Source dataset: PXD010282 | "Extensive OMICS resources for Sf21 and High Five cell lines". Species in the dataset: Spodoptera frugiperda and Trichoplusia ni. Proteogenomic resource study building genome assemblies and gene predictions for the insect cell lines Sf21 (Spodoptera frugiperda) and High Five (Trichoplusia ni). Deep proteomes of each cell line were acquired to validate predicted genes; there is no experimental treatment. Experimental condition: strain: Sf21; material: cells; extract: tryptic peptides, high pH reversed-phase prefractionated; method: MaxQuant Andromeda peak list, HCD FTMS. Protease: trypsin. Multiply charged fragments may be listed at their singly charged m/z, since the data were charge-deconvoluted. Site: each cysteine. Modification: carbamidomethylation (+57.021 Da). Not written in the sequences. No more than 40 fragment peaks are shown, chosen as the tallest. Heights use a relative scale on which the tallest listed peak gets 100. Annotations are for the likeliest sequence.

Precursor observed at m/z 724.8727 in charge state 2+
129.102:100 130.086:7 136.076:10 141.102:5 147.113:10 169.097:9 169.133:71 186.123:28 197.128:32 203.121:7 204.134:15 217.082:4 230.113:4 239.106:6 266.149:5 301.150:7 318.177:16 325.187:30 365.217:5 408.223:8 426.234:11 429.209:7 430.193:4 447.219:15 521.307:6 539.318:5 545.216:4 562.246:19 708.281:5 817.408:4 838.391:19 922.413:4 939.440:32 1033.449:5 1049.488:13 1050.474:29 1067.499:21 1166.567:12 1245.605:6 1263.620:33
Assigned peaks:
147.113 → y1 +K
204.134 → y2 +G
318.177 → y3 +N
447.219 → y4 +E
562.246 → y5 +D
838.391 → y7 +LY
939.440 → y8 +T
1067.499 → y9 +Q
1166.567 → y10 +V
1263.620 → y11 +P
186.123 → b2 +GK
1245.605 → b11
129.102 → y1-H2O
130.086 → y1-NH3
301.150 → y3-NH3
429.209 → y4-H2O
430.193 → y4-NH3
545.216 → y5-NH3
708.281 → y6-NH3
922.413 → y8-NH3
1049.488 → y9-H2O
1050.474 → y9-NH3
169.097 → b2-NH3
266.149 → b3-NH3
365.217 → b4-NH3
169.133 → int(PV-CO)
197.128 → int(PV)
230.113 → int(QT)
325.187 → int(PVQ)
426.234 → int(PVQT)
539.318 → int(PVQTL)
136.076 → Y immonium
Interpretation: GKPVQTLYDENGK (confident, 99%)
Mods: none
Chemical formula: C63H101N17O22
Calculated monoisotopic mass: 1447.7307 Da
Share of listed intensity explained: 93%
Observed mass: 1447.731 Da
Stretches of unproven order: G1-K2, L7-Y8